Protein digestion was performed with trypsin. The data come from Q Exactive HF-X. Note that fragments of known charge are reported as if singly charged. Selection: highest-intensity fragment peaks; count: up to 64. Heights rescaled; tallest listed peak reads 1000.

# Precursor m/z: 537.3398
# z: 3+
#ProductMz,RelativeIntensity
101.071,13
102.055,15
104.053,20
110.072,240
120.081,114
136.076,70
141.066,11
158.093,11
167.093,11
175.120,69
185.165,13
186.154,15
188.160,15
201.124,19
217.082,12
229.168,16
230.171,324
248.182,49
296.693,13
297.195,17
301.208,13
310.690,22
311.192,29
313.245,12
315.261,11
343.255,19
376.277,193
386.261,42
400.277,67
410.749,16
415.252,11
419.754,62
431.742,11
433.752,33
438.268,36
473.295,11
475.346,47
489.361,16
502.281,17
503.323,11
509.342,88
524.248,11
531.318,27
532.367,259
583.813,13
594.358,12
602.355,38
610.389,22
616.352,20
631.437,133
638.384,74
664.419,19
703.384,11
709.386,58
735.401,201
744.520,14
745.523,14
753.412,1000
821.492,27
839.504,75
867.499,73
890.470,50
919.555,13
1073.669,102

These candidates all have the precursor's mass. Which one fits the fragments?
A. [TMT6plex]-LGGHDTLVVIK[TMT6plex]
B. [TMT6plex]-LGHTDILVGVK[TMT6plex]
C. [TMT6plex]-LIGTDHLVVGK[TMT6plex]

B. Matching the b and y ions to the spectrum gives 6 for A, 10 for B and 6 for C.

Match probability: 0.99
Fragment matches:
immonium H	110.072
int(TD)	217.082
whole tag	230.171
b4-18^2+	310.690
a1	315.261
b1	343.255
y1	376.277
b2	400.277
b6^2+	433.752
y2	475.346
a3	509.342
y3	532.367
a4	610.389
y4	631.437
b4	638.384
b5-18	735.401
y5	744.520
b5	753.412